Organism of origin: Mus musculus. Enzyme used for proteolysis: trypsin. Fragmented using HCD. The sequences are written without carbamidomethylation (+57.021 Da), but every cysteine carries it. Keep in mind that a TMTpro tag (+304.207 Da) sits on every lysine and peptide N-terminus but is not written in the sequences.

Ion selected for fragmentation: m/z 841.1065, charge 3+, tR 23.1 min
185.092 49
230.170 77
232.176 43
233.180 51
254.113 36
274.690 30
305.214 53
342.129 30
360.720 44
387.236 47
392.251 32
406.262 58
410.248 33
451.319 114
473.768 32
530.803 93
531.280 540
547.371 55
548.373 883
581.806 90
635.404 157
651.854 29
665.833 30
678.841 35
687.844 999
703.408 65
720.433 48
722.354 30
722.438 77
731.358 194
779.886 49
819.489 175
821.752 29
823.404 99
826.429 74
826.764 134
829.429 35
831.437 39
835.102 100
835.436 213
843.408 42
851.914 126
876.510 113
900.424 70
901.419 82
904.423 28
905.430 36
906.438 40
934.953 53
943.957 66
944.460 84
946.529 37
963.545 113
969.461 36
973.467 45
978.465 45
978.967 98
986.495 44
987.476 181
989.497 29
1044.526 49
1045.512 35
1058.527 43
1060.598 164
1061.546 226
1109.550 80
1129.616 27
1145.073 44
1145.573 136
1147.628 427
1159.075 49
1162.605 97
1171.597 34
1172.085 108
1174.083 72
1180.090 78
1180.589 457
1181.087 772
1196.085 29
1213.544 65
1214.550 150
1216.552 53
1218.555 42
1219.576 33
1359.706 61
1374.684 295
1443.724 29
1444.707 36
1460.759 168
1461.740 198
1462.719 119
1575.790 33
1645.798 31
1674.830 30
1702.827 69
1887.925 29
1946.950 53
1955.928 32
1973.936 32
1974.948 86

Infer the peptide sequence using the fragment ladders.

The precursor is at m/z 841.1065, its charge is 3+, and its neutral mass is 2520.298 Da.

y series, reading in from the C-terminus, initial value water plus a proton (19.018):
y1 451.319: +432.301 = K(+304.21)
y2 548.373: +97.054 = P
y3 635.404: +87.031 = S
y4 722.438: +87.034 = S
y5 819.489: +97.051 = P
y6 876.510: +57.021 = G
y7 963.545: +87.035 = S
y8 1060.598: +97.053 = P
y9 1147.628: +87.030 = S
y11 1359.706: +212.078 = a gap (could be D + P, in either order)
y12 1460.759: +101.053 = T
y13 1575.790: +115.031 = D
Final y -> MH+: 945.51 = an unresolved gap

Beginning at a proton (1.007), read the b ions from the N-terminus:
b1 406.262: +405.255 = T with the terminal +304.21
b? 720.433: +314.171 = an unresolved gap
b? 946.529: +226.096 = a gap (could be E + P, in either order)
b? 1061.546: +115.017 = D
b? 1162.605: +101.059 = T
b? 1374.684: +212.079 = a gap (could be D + P, in either order)
b? 1645.798: +271.114 = a gap (could be D + R, in either order)
b? 1702.827: +57.029 = G
b? 1973.936: +271.109 = a gap (could be D + R, in either order)
Delta mass, final b ion to full peptide (MH+ minus water): 529.36 = a gap (could be K(+304.21) + P, in either order)

Putting the steps together: T[314.171 Da][226.096 Da]DT[212.079 Da]SPSGPSSPK. This is not a full sequence.

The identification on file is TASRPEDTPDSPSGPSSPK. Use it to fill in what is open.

314.171 = ASR (calculated 314.170)
226.096 = PE (calculated 226.095)
212.079 = PD (calculated 212.080)
Whole peptide: calculated 2520.295 Da, measured 2520.298.

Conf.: very high
Interpreted peaks:
185.092,SP internal
274.690,y2^2
305.214,cleaved tag
342.129,PED internal
360.720,b4^2
406.262,b1
410.248,y5^2
451.319,y1
473.768,b6^2
530.803,y8^2
531.280,b7^2
548.373,y2
581.806,b8^2
635.404,y3
678.841,b10-18^2
687.844,b10^2
703.408,b4-17
720.433,b4
722.354,b11-18^2
722.438,y4
731.358,b11^2
779.886,b12^2
819.489,y5
823.404,b13^2
835.102,precursor-18^3
835.436,precursor-17^3
843.408,b14-17^2
851.914,b14^2
876.510,y6
934.953,b16-18^2
943.957,b16^2
944.460,b16^2 isotope
946.529,b6
963.545,y7
978.465,b17-18^2
978.967,b17-17^2
987.476,b17^2
1044.526,b7-17
1058.527,y18^2
1060.598,y8
1061.546,b7
1129.616,y9-18
1145.573,b8-17
1147.628,y9
1162.605,b8
1359.706,y11
1374.684,b10
1460.759,y12
1575.790,y13
1645.798,b13
1674.830,a14
1702.827,b14
1955.928,b17-18
1973.936,b17